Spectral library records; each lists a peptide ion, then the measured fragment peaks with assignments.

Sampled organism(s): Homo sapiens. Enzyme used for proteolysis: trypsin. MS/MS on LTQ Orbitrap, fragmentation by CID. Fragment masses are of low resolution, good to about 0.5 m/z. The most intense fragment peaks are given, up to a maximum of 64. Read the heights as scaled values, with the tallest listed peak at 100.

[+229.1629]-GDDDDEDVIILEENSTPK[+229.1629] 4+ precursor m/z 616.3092
* [237.30,15] (y2(2+))
* [376.24,6] (y1)
* [414.20,3]
* [425.79,3]
* [443.83,4]
* [452.75,7] (y6(2+))
* [472.63,9]
* [473.33,89] (y2)
* [474.29,22] (y2+i)
* [496.19,4]
* [499.35,7]
* [508.44,13]
* [517.43,19] (y7(2+) or b3)
* [518.55,4]
* [525.09,4]
* [543.14,7]
* [546.01,41] (b8(2+))
* [555.80,4]
* [561.24,5]
* [564.98,13]
* [574.01,35] (y8(2+))
* [594.25,5]
* [599.11,4]
* [601.46,3]
* [602.45,83] (b9(2+))
* [605.01,4]
* [606.11,6]
* [606.73,3]
* [607.62,22]
* [621.48,4]
* [625.21,4]
* [630.62,31] (y9(2+))
* [632.04,3]
* [639.46,3]
* [648.52,4]
* [652.25,4]
* [655.10,17]
* [658.34,100]
* [659.41,57]
* [664.29,78]
* [668.92,5]
* [678.32,10] (y10-H2O(2+) or y10-NH3(2+))
* [687.23,31] (y10(2+))
* [715.15,35] (b11(2+))
* [715.95,55]
* [769.25,4]
* [770.11,4]
* [780.11,30] (b12(2+))
* [787.39,3]
* [844.51,5] (b13(2+))
* [845.43,3]
* [882.42,3]
* [900.46,3]
* [944.87,3]
* [945.69,6]
* [986.87,28] (b16-H2O(2+) or b16-NH3(2+))
* [991.29,12] (b7)
* [992.17,7] (b7+i)
* [995.38,5]
* [996.17,9]
* [1090.44,14] (b8)
* [1091.37,5] (b8+i)
* [1203.54,7] (b9)
* [1204.49,3] (b9+i)
Confidence in the match: 99%